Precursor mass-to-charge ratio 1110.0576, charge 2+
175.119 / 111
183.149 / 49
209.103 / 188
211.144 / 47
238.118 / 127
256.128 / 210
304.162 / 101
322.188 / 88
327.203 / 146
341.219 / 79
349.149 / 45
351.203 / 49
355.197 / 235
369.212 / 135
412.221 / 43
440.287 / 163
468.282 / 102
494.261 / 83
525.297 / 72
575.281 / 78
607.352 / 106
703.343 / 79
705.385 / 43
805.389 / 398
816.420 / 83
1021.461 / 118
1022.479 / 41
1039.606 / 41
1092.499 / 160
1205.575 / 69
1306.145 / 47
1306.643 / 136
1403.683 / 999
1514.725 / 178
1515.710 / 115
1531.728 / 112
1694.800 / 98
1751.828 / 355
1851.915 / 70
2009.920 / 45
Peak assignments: 175.119 = y1 +R, 304.162 = y2 +E, 805.389 = y7, 1021.461 = y9 +TD, 1092.499 = y10 +A, 1205.575 = y11 +L, 1306.643 = y12 +T, 1403.683 = y13 +P, 1531.728 = y14 +Q, 1694.800 = y15 +Y, 1751.828 = y16 +G, 211.144 = b2 +IP, 369.212 = b4 +SA, 468.282 = b5 +V, 525.297 = b6 +G, 816.420 = b8 +YQ, 1514.725 = y14-NH3, 351.203 = b4-H2O, 183.149 = a2, 341.219 = a4, 440.287 = a5, 238.118 = internal PSA-H2O, 256.128 = internal PSA, 349.149 = internal GYQ, 355.197 = internal PSAV, 412.221 = internal PSAVG, 575.281 = internal PSAVGY
Peptide matches:
#1 IPSAVGYQPTLATDMGALQ(+0.98)ER, probability 0.95
Monoisotopic mass: 2218.0940 Da | Mass error: +3.0 ppm | Matched intensity: 80% | Backbone bonds with an ion: 13 of 20 | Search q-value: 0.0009 | Precursor neutral mass: 2218.101 Da

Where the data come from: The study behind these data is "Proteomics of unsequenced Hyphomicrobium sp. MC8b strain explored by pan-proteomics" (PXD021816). The analysed material came from Hyphomicrobium sp. MC8b. Differential label-free shotgun proteomics of the unsequenced dichloromethane-degrading bacterium Hyphomicrobium sp. MC8b grown with dichloromethane or methanol as sole carbon source (five biological replicates each in the study), searched against a pan-proteome database of 13 Hyphomicrobium genomes. The aim was to identify proteins needed for dichloromethane degradation, notably the DcmA dehalogenase. Sample details: strain: MC8b; material: cells; medium: mineral minimal medium; time: exponential phase; genome: PRJEB40967. Enzyme: trypsin. Spectra were acquired on Q Exactive HF.